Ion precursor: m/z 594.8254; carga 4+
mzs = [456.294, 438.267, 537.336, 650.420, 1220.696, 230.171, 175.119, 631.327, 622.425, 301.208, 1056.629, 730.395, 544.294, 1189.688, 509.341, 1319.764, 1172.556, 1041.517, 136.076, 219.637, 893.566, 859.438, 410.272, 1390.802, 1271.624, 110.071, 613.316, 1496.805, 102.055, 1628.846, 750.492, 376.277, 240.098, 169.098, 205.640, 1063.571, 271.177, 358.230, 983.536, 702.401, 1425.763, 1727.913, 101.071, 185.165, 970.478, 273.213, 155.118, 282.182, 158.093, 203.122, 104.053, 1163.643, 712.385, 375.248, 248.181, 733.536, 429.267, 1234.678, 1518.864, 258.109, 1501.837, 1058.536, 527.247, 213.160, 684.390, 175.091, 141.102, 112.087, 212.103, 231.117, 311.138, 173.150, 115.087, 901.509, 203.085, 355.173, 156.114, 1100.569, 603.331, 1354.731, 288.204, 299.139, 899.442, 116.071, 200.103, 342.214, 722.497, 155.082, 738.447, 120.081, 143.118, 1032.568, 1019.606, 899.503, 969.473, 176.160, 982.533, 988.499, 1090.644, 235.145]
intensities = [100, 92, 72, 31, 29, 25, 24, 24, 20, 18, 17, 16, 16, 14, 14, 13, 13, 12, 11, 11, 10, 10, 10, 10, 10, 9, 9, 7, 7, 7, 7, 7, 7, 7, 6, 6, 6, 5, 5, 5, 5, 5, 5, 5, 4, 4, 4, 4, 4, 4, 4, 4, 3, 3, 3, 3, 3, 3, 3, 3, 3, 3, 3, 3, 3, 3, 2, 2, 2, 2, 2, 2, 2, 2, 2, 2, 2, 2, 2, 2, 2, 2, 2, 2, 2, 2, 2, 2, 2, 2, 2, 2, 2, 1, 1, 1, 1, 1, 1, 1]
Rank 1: [TMT6plex]-QADSVEQAVYYC[Carbamidomethyl]K[TMT6plex]K[TMT6plex]
Estimated confidence: near certain
Elemental formula: C97[13C]12H173N22[15N]3O31S; Precursor mass error: -1.6 ppm; Explained intensity: 23%; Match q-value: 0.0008; From protein: Activity-dependent neuroprotector homeobox protein (ADNP, Q9H2P0); Taxon: Homo sapiens; Precursor neutral mass: 2375.272 Da
Fragment ions: 101.071 = immonium Q, 102.055 = immonium E, 136.076 = immonium Y, 230.171 = tag ion, 358.230 = b(1), 376.277 = y(1), 429.267 = b(2), 544.294 = b(3), 603.331 = a(4), 613.316 = b(4)-18, 631.327 = b(4), 702.401 = a(5), 712.385 = b(5)-18, 730.395 = b(5), 733.536 = y(2), 859.438 = b(6), 893.566 = y(3), 970.478 = b(7)-17, 1041.517 = b(8)-17, 1056.629 = y(4), 1058.536 = b(8)

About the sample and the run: Source organism: Homo sapiens. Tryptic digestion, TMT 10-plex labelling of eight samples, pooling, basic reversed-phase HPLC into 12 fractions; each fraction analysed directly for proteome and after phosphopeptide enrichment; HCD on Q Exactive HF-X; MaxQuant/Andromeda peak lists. The sample: strain: iPSC line with NKX2-1 GFP and SFTPC tdTomato reporters; material: iPSC-derived alveolar epithelial type 2 cells; genotype: doxycycline-inducible KRAS G12D in AAVS1; extract: whole proteome; tmt mix: doxycycline vs vehicle. Protein cleavage by trypsin. Analysis was carried out on Q Exactive HF-X. Fragments with a clear isotope pattern were recalculated as singly charged ions.